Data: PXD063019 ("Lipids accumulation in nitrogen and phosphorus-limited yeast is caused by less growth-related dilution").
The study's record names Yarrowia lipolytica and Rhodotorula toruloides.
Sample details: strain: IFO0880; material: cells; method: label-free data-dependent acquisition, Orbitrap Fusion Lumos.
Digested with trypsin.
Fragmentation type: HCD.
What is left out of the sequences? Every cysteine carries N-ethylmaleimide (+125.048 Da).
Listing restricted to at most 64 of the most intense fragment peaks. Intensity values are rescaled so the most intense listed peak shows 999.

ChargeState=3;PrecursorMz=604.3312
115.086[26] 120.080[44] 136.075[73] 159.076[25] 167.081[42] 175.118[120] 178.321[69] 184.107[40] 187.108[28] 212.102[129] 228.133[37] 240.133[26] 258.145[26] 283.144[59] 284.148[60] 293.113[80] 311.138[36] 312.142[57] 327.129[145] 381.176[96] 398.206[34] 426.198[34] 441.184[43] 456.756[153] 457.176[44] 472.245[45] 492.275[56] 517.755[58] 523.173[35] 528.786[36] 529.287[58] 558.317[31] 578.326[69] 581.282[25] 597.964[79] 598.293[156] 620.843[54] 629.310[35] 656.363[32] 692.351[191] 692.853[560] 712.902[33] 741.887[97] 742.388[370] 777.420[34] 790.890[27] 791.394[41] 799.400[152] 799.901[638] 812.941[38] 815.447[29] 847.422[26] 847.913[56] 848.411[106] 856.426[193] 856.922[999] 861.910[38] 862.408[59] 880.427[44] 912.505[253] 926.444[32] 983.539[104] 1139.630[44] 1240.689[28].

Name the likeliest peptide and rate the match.
VSAELATGVAPGSIFVHR - 99%

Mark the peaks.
{"imm(F)": 120.08, "y(1)": 175.12, "b(2)": 187.11, "b(3)-H2O": 240.13, "b(3)": 258.15, "y(8)^2": 456.76, "y(9)^2": 492.28, "y(4)": 558.32, "y(12)^2": 620.84, "y(13)^2": 656.36, "y(14)^2": 712.90, "y(15)^2": 777.42, "y(16)^2": 812.94, "y(7)": 815.45, "y(8)": 912.51, "y(9)": 983.54, "y(11)": 1139.63, "y(12)": 1240.69}